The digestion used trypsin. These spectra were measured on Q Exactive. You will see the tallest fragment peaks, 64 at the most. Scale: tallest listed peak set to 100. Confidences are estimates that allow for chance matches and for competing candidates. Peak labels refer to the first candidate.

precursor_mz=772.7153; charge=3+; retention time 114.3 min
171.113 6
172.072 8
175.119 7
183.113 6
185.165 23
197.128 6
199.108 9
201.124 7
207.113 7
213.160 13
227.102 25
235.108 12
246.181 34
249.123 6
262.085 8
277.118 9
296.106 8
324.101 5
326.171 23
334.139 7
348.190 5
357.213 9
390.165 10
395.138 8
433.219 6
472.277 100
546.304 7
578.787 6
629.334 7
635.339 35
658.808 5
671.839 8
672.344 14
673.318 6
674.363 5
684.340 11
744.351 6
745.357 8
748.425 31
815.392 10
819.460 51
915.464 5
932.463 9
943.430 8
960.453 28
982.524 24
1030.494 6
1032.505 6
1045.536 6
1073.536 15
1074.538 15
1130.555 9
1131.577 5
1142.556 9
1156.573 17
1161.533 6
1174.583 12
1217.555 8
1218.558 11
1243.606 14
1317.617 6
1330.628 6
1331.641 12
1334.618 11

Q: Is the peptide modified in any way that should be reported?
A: Yes. On the peptide: carbamidomethylation on C11.

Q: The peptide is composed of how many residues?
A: 19 residues in total.

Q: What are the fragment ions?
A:
- b2, 172.07
- internal PE-CO, 199.11
- internal YA-CO, 207.11
- internal PE, 227.10
- internal YA, 235.11
- y2, 246.18
- internal FE-CO, 249.12
- internal TC(+57.02), 262.09
- internal FE, 277.12
- internal C(+57.02)Y-CO, 296.11
- internal C(+57.02)Y, 324.10
- internal PEV, 326.17
- internal YAL, 348.19
- y3-H2O, 357.21
- internal YPE, 390.17
- internal C(+57.02)YA, 395.14
- internal RFE, 433.22
- y4, 472.28
- internal IRFE, 546.30
- b10-H2O++, 578.79
- y5, 635.34
- b11-H2O++, 658.81
- b6, 684.34
- y6, 748.43
- y7, 819.46
- a8, 932.46
- b8-NH3, 943.43
- b8, 960.45
- y8, 982.52
- a9, 1045.54
- b9, 1073.54
- b9 isotope, 1074.54
- y9, 1142.56
- b10-H2O, 1156.57
- b10, 1174.58
- y10, 1243.61
- b11, 1334.62

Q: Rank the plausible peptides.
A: GNDQIRFELTC(+57.02)YALYPEVK, secure

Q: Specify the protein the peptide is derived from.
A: Argininosuccinate synthase (ass1, A0A8P4GB59), residues 121 to 139 (not unique: other genes encoding it, 1).